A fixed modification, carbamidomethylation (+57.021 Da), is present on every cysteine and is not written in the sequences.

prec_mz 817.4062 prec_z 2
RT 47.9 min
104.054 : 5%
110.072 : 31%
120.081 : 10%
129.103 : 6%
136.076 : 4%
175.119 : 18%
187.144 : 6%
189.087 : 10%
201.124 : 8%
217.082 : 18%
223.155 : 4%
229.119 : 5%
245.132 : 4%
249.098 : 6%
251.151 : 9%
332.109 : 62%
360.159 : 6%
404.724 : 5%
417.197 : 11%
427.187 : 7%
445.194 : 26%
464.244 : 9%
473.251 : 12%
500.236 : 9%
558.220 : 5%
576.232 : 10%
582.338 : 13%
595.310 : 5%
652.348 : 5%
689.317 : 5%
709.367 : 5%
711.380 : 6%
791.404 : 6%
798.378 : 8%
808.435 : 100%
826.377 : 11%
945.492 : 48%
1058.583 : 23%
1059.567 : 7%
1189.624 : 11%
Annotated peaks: {"104.054": "imm(M)", "110.072": "imm(H)", "120.081": "imm(F)", "175.119": "y1+", "189.087": "a2+", "201.124": "internal DL-CO", "217.082": "b2+", "223.155": "internal LH-CO", "229.119": "internal DL", "245.132": "internal LM", "251.151": "internal LH", "332.109": "b3+", "360.159": "internal DLM", "404.724": "y6++", "417.197": "a4+", "427.187": "b4-H2O+", "445.194": "b4+", "464.244": "y7-H2O++", "473.251": "y7++", "558.220": "b5-H2O+", "576.232": "b5+", "582.338": "y4+", "595.310": "y9++", "689.317": "b6+", "709.367": "y11++", "711.380": "y5+", "791.404": "y6-NH3+", "798.378": "a7+", "808.435": "y6+", "826.377": "b7+", "945.492": "y7+", "1058.583": "y8+", "1189.624": "y9+"}
ID: SEDLMLHPEFFLR
Certainty: secure
Other contenders: none
Modified residues: none
Theoretical neutral mass: 1632.7970 Da
Error: +0.5 ppm
Cleavages seen: 9 of 12
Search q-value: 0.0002
Protein: Complement component C8 beta chain (c8b, A0A1S3R506)
Position in protein: 959-971
Organism: Salmo salar
Order not shown by the fragments: S1-E2, F10-L12

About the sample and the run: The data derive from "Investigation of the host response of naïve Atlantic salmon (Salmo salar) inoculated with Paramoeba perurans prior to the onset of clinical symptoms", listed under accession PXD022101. Species of origin: Salmo salar. Recorded for this sample: material: blood serum. The protein sample was treated with trypsin for digestion. Note that the data were acquired on Q Exactive with HCD fragmentation.